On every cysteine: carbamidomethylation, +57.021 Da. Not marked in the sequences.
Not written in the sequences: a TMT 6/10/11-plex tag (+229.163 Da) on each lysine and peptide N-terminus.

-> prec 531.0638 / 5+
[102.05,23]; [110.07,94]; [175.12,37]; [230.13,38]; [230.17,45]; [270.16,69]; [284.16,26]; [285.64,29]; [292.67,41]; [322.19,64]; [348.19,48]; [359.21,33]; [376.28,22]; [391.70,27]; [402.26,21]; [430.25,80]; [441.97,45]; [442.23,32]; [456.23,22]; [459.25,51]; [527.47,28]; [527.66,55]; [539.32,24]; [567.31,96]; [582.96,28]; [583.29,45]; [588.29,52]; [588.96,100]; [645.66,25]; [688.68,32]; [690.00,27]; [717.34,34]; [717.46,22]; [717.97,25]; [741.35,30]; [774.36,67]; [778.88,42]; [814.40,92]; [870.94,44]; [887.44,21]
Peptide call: EAHQSEIAHRFNDLGEEHFR - secure, 99%
Elemental formula: C112[13C]4H172N35[15N]O36; Calculated mass: 2650.2840 Da; Error: -0.5 ppm; Intensity explained: 78%; Cleavages seen: 15 of 19; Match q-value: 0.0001; Source protein: Albumin (ALB, P49064); Species: Felis catus; Precursor neutral mass: 2650.283 Da; Order taken from the database: H9-D13
Ions assigned: 175.12 [y1 +R] | 322.19 [y2 +F] | 459.25 [y3 +H] | 230.13 [y3^2+] | 588.29 [y4 +E] | 717.34 [y5 +E] | 774.36 [y6 +G] | 887.44 [y7 +L] | 778.88 [y12^2+] | 814.40 [y13^2+ +A] | 870.94 [y14^2+ +I] | 359.21 [b1 +E] | 430.25 [b2 +A] | 567.31 [b3 +H] | 284.16 [b3^2+] | 348.19 [b4^2+ +Q] | 391.70 [b5^2+ +S] | 456.23 [b6^2+ +E] | 588.96 [b13^3+] | 645.66 [b15^3+ +LG] | 688.68 [b16^3+ +E] | 285.64 [y4-H2O^2+] | 402.26 [a2] | 539.32 [a3] | 527.47 [p-H2O^5+] | 527.66 [p-NH3^5+] | 102.05 [immonium E] | 110.07 [immonium H] | 230.17 [whole tag]

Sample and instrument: Sample from Felis catus. The sample: material: kidney medulla. The peptides come from proteins digested with trypsin. Source instrument: Orbitrap Fusion Lumos.